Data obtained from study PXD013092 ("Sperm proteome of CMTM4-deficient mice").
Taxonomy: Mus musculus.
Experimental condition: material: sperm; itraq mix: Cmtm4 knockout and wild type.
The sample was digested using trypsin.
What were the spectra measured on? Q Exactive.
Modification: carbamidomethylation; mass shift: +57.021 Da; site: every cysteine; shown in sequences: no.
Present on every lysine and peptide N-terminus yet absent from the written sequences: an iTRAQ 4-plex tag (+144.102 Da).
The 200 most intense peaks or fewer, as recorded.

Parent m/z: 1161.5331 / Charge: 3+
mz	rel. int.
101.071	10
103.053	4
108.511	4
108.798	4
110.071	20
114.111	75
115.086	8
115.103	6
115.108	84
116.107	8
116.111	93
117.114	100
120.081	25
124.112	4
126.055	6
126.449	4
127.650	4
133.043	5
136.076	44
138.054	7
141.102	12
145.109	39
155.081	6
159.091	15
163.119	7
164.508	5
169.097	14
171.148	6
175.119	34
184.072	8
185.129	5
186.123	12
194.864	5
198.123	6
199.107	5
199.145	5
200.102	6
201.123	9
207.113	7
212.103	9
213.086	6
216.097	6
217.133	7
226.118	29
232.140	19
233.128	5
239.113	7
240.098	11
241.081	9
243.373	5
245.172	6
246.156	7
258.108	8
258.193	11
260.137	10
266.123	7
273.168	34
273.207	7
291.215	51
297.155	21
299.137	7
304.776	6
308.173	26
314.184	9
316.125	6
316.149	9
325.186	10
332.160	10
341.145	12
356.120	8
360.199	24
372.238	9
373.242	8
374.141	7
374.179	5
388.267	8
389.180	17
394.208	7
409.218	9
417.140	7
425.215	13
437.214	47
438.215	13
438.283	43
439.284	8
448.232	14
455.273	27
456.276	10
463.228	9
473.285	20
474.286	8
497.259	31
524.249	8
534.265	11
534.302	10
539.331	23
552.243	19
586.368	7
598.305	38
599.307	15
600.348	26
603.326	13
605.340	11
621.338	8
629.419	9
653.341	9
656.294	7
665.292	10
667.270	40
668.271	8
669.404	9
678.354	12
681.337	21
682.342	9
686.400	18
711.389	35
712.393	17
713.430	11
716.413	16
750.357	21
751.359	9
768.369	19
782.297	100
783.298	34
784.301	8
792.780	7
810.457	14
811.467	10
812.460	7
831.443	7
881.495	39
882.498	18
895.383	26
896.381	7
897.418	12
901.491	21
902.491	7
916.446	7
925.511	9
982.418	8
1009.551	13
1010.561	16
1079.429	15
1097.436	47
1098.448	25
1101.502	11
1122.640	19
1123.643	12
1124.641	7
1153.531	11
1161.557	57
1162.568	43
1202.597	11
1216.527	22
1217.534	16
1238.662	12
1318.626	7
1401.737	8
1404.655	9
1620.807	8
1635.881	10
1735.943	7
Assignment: DEYDDLSDLTPAQQETLSDWDSQFTFK
Certainty: high
Mass error: -4.4 ppm; Matched intensity: 43%; Cleavages seen: 15 of 26; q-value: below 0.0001; Protein match: Membrane-associated progesterone receptor component 1 (Pgrmc1, O55022); Protein's organism: Mus musculus; Neutral mass: 3481.577 Da; Order taken from the database: L9-L17, S18-D19, W20-D21, S22-Q23
Marked peaks:
mz,ion
291.215,y1
438.283,y2
539.331,y3
686.400,y4
901.491,y6
1202.597,y8
1404.655,y10
260.137,b1
389.180,b2
552.243,b3
667.270,b4
782.297,b5
895.383,b6
982.418,b7
1097.436,b8
273.207,y1-H2O
1079.429,b8-H2O
232.140,a1
524.249,a3
297.155,int(PAQ)
316.149,int(DLS)
417.140,int(DWD)
425.215,int(PAQQ)
101.071,Imm-Q
120.081,Imm-F
136.076,Imm-Y
159.091,Imm-W
145.109,whole tag
114.111,reporter ion
115.103,reporter ion
115.108,reporter ion
116.107,reporter ion
116.111,reporter ion
117.114,reporter ion
439.284,y2 13C
668.271,b4 13C
783.298,b5 13C
784.301,b5 13C2
896.381,b6 13C
902.491,y6 13C
1098.448,b8 13C
Probably mixed in: YEPFSFADDIGSNNCGYYDLQAVLTHQGR/3 at m/z 1161.20, with y1 175.119, y3 360.199, b2 437.214, y4 497.259, b3 534.265, y5 598.305, b4 681.337, y6 711.389, b5 768.369, y7 810.457, y8 881.495, y9 1009.551, b8 1101.502, y10 1122.640, b9 1216.527, y14 1620.807